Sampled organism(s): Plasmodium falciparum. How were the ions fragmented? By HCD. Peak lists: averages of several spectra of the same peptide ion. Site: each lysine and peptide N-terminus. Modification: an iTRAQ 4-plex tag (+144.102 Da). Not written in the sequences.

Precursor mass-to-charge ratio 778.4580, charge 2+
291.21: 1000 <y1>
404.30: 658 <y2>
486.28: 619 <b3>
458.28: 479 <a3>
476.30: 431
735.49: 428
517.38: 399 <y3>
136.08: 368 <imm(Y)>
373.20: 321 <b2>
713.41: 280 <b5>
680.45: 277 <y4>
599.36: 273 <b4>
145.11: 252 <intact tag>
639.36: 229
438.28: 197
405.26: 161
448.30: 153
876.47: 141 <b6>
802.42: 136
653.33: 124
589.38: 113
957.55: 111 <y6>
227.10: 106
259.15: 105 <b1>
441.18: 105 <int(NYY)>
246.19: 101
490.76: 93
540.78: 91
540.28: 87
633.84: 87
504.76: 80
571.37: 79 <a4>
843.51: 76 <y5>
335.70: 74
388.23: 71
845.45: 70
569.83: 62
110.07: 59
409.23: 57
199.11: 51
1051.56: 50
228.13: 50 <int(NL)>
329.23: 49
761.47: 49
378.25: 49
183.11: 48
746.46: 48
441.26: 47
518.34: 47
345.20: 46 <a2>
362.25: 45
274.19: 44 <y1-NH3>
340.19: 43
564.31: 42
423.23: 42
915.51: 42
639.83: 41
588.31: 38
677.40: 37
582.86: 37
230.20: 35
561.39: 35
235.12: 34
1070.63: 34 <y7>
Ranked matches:
1. NNLINYYLIK (99%)
Calculated monoisotopic mass: 1554.9013 Da; Explained intensity: 59%; Bond coverage: 9 of 9